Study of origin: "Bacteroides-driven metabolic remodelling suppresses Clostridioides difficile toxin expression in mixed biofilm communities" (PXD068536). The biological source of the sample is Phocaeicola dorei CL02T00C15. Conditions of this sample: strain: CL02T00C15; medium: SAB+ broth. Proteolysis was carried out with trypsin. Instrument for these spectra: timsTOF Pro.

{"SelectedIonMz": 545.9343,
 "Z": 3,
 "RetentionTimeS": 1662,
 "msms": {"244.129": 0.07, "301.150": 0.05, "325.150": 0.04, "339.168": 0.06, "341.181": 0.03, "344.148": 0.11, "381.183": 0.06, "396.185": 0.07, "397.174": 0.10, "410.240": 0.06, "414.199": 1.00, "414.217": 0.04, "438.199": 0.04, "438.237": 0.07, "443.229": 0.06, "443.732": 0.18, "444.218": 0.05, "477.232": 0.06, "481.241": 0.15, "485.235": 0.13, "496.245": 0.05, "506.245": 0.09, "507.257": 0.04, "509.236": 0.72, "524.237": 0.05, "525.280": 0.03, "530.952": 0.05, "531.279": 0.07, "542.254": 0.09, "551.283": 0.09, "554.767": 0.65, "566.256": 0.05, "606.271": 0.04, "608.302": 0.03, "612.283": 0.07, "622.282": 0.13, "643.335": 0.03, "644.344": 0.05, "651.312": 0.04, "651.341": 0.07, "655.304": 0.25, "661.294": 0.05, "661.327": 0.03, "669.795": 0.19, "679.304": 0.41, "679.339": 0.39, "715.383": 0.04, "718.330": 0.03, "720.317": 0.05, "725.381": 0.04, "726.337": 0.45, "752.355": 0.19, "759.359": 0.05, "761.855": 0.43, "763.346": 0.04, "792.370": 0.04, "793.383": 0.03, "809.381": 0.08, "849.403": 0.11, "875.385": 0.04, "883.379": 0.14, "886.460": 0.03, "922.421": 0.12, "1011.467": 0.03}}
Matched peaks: 477.232 is y(4); 606.271 is y(5); 720.317 is y(6); 883.379 is y(7); 1011.467 is y(8); 506.245 is y(8)++; 554.767 is y(9)++; 612.283 is y(10)++; 669.795 is y(11)++; 726.337 is y(12)++; 761.855 is y(13)++; 341.181 is int. DPK; 344.148 is int. IDD
First choice: LAIDDPKYNENESK 99%
Formula: C70H110N18O27; Bond coverage: 10 of 13; Residues the ladder does not order: N11-K14